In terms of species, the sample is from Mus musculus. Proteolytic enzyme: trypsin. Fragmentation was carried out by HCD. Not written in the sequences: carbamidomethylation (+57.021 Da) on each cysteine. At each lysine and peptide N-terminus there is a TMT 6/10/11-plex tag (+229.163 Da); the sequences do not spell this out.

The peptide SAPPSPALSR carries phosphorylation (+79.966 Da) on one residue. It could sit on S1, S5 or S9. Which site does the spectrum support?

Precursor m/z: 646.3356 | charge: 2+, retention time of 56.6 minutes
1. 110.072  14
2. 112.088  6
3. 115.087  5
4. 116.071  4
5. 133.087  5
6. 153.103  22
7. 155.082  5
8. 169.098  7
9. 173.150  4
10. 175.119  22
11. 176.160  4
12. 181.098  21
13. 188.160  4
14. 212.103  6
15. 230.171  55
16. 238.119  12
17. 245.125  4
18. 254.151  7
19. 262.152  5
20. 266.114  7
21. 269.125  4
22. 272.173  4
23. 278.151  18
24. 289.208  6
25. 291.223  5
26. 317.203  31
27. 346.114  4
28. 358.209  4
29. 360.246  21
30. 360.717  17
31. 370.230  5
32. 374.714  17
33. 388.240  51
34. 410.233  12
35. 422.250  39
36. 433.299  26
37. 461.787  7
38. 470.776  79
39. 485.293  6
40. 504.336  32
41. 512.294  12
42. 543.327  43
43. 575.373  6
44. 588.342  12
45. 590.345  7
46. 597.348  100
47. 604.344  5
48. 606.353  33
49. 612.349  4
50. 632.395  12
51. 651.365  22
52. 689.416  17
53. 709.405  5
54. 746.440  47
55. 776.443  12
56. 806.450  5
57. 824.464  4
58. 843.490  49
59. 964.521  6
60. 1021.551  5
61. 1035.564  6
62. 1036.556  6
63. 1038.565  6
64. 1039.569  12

Fits S5, not S1: b1 at 317.203, b2 at 388.240 and b3 at 485.293. Fits S5, not S9: y2 at 262.152 and y5 at 543.327. The residue carrying it is S5: SAPPS[+79.9663]PALSR.

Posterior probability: 0.99
Fragment matches: 112.088 -> imm R-NH3, 175.119 -> y1, 230.171 -> cleaved tag, 245.125 -> y2-NH3, 262.152 -> y2, 289.208 -> a1, 317.203 -> b1, 358.209 -> y3-NH3, 360.246 -> a2, 370.230 -> b2-H2O, 388.240 -> b2, 485.293 -> b3, 543.327 -> y5, 597.348 -> parent-H3PO4++, 612.349 -> y6-H3PO4, 651.365 -> b5-H3PO4, 709.405 -> y7-H3PO4, 806.450 -> y8-H3PO4